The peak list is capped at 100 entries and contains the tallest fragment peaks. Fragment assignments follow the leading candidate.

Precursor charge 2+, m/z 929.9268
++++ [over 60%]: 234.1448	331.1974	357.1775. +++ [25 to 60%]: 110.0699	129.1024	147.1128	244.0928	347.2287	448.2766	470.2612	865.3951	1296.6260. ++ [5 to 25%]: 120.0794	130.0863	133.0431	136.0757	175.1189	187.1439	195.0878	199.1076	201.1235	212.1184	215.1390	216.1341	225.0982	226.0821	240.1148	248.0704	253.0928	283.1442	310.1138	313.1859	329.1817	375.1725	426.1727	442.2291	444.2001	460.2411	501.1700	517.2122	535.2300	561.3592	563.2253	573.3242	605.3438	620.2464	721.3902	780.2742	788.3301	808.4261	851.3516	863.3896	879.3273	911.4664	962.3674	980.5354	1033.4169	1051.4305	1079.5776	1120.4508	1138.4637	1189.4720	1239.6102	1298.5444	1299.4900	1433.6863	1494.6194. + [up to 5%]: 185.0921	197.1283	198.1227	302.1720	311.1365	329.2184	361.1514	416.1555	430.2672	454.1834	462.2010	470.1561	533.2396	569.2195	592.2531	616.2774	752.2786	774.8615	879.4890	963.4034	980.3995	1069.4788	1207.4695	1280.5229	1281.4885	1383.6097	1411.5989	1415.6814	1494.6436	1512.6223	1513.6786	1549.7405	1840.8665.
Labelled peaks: y1 147.1128, y2 234.1448, y3 347.2287, y4 448.2766, y5 561.3592, y6 721.3902, y7 808.4261, y10 1079.5776, y11 1239.6102, y12 1296.6260, y13 1433.6863, y14^2+ 774.8615, b2 311.1365, b4 563.2253, b5 620.2464, b6 780.2742, b8 980.3995, b9 1051.4305, b10 1138.4637, b13 1512.6223, y1-18 129.1024, y1-17 130.0863, y2-18 216.1341, y3-18 329.2184, y4-18 430.2672, y13-18 1415.6814, b9-18 1033.4169, b9-18^2+ 517.2122, b10-18 1120.4508, b13-18 1494.6194, a2 283.1442, a4 535.2300, a5 592.2531, a6 752.2786, int. LT-28 187.1439, int. HG 195.0878, int. LT-18 197.1283, int. VT 201.1235, int. LT 215.1390, int. DH-28 225.0982, int. SC[+57.0215] 248.0704, int. DH 253.0928, int. TLS 302.1720, int. DHG 310.1138, int. C[+57.0215]VT 361.1514, int. C[+57.0215]LT 375.1725, int. YDH 416.1555, int. HGC[+57.0215]V 454.1834, int. SC[+57.0215]LT 462.2010, imm(H) 110.0699, imm(F) 120.0794, imm(C(cam)) 133.0431, imm(Y) 136.0757
Candidate: FYDHGC[+57.0215]VTASC[+57.0215]LTLSK (confidence 0.99)
Precursor error: +0.0 ppm; Bonds covered: 13 of 15; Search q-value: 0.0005; Precursor neutral mass: 1857.839 Da

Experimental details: Species in the dataset: Spodoptera frugiperda and Trichoplusia ni. Sample conditions: strain: Sf21; material: cells; extract: tryptic peptides, high pH reversed-phase prefractionated; method: MaxQuant Andromeda peak list, HCD FTMS. For digestion, trypsin was used. The peak lists were processed by MaxQuant, which moves fragments of known charge to their 1+ m/z.